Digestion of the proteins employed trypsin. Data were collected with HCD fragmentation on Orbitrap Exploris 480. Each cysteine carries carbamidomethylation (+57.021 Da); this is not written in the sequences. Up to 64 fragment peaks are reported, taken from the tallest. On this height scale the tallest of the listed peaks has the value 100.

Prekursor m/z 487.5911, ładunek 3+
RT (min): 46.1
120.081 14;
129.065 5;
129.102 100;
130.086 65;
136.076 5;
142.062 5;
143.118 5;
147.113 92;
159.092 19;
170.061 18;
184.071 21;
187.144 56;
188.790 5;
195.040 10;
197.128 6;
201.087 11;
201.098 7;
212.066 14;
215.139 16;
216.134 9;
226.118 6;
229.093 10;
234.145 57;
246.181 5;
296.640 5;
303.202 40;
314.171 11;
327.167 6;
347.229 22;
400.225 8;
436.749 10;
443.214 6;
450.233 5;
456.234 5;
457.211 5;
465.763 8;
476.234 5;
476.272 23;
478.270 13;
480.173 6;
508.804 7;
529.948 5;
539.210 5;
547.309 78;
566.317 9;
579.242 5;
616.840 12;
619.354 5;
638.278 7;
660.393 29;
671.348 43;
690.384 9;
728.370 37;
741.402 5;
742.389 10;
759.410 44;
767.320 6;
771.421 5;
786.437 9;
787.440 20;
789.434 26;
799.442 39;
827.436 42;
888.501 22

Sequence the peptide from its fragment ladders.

Precursor at m/z 487.5911 and 3+, hence neutral mass 1459.751 Da.

y series, C-terminal residue first, counted from water plus a proton (19.018):
y1 147.113: +128.095 = K
y2 234.145: +87.032 = S
y3 347.229: +113.084 = L/I
y4 476.272: +129.043 = E
y5 547.309: +71.037 = A
y6 660.393: +113.084 = L/I
y7 789.434: +129.041 = E
y8 888.501: +99.067 = V
Difference between MH+ and the last y ion: 572.26 = a gap that this step does not resolve

Partial sequence: (572.26 Da)VELAELSK. Leu and Ile weigh the same, so both are written L.

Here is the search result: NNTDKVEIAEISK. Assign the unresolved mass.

- NNTDK: calculated 572.255, observed 572.26
The peptide's calculated mass is 1459.752 Da.

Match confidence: confident, 99%
Annotated peaks: [(129.102, "y1-H2O"), (130.086, "y1-NH3"), (147.113, "y1"), (201.087, "int. AE"), (201.098, "a2"), (212.066, "b2-NH3"), (216.134, "y2-H2O"), (229.093, "b2"), (234.145, "y2"), (314.171, "int. EIA"), (347.229, "y3"), (443.214, "int. EIAE"), (476.272, "y4"), (508.804, "y9²⁺"), (547.309, "y5"), (566.317, "y10²⁺"), (616.840, "y11²⁺"), (660.393, "y6"), (771.421, "y7-H2O"), (789.434, "y7"), (888.501, "y8")]